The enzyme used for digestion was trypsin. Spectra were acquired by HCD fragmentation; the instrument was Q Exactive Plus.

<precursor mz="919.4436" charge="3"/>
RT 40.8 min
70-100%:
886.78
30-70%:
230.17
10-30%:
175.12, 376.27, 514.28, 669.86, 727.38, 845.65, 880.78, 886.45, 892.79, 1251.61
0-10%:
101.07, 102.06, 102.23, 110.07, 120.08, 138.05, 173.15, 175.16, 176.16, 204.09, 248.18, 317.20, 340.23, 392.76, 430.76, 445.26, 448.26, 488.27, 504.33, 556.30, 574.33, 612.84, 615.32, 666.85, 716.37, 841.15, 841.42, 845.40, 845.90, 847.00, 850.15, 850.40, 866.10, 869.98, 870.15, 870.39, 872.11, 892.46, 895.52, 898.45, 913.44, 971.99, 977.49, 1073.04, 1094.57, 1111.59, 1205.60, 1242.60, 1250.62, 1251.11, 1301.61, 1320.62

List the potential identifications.
(+229.16)-SQS(+79.97)TTFNLDDNLSESEFK(+229.16)R
Estimated confidence: 0.95

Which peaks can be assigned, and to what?
175.12 is y1 | 340.23 is y3(2+) | 895.52 is y5 | 448.26 is y5(2+) | 1111.59 is y7 | 556.30 is y7(2+) | 612.84 is y8(2+) | 669.86 is y9(2+) | 727.38 is y10(2+) | 841.42 is y12(2+) | 898.45 is y13(2+) | 971.99 is y14(2+) | 1073.04 is y16(2+) | 317.20 is b1 | 445.26 is b2 | 1094.57 is y7-NH3 | 514.28 is b3-H3PO4 | 615.32 is b4-H3PO4 | 716.37 is b5-H3PO4 | 977.49 is b7-H3PO4 | 1205.60 is b9-H3PO4 | 1320.62 is b10-H3PO4 | 886.78 is parent-H3PO4(3+) | 913.44 is parent-H2O(3+) | 101.07 is Imm-Q | 102.06 is Imm-E | 120.08 is Imm-F | 230.17 is whole tag

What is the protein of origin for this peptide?
Liprin-beta-1b (ppfibp1b, Q1LUM4), residues 610 to 628.

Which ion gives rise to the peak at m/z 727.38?
The signal at m/z 727.38 corresponds to y10(2+), namely the last 10 residues (DNLSESEFKR), charge 2+.